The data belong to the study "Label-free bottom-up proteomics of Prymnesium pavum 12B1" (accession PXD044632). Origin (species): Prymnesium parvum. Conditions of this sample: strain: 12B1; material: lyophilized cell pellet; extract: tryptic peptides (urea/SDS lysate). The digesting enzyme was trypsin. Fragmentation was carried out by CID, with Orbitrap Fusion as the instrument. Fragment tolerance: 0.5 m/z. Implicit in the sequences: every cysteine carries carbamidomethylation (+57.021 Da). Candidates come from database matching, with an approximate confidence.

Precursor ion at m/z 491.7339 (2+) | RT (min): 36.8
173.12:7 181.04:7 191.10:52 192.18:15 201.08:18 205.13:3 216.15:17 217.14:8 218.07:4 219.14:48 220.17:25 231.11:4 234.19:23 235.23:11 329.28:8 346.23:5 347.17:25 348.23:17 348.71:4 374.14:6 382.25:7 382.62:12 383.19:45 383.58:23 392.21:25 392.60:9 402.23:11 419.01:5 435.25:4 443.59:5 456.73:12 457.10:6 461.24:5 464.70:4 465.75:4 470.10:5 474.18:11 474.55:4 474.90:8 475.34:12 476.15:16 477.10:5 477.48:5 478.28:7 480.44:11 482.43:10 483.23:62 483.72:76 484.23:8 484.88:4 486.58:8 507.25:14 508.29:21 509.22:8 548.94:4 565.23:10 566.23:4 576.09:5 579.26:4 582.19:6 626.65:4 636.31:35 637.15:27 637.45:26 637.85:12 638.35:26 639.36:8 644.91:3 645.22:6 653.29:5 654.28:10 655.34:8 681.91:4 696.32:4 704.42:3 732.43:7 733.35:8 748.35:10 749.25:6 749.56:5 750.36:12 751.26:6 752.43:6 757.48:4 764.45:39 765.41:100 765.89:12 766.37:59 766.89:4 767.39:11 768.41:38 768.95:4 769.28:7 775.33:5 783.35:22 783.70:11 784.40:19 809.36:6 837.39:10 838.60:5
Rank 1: AFQECLSK
Confidence: high, 95%
Close rivals: none found
Elemental formula: C42H67N11O14S
Theoretical neutral mass: 981.4590 Da
Matched intensity: 26%
Bonds covered: 4 of 7
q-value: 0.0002
From protein: Uncharacterized protein (AB1Y20_012493, A0AB34IJ04)
Location: 85-92
Taxon: Prymnesium parvum
Neutral mass: 981.453 Da
Order not shown by the fragments: A1-F2, C5-L6, S7-K8
Peak assignments:
  191.10 a2
  201.08 b2-H2O
  216.15 y2-H2O
  219.14 b2
  234.19 y2
  347.17 b3 or y3
  476.15 b4
  477.10 b4 iso1
  483.72 p-NH3++
  507.25 y4
  636.31 y5
  764.45 y6